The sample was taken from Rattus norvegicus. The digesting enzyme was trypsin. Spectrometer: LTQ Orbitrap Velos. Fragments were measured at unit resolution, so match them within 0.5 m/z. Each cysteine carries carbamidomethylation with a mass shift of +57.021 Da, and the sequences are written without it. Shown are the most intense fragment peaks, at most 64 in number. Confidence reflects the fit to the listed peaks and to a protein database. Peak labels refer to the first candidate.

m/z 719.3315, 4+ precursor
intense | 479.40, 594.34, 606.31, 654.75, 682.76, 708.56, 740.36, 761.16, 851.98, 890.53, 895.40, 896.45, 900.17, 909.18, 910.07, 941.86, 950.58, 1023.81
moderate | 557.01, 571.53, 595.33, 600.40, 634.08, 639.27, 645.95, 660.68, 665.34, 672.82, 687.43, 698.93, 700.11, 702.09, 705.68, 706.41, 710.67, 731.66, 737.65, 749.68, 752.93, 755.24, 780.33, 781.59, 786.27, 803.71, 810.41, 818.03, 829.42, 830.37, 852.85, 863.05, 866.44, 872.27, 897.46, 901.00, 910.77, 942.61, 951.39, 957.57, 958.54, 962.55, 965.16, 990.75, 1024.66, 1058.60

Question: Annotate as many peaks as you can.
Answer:
mz,ion
594.34,y_5
665.34,y_6
780.33,y_7
895.40,y_8
1058.60,y_9
810.41,b_7
957.57,b_8
479.40,b_8++
752.93,b_13++
909.18,b_16++
990.75,b_17++
761.16,b_20+++
595.33,y_5 M+1
896.45,y_8 M+1

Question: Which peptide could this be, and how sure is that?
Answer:
1. KAHLSICFPDYDGPNTYDDAGNYIK, near certain

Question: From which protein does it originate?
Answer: G protein subunit alpha transducin 1 (Gnat1, D3ZSS5), residues 276 to 300.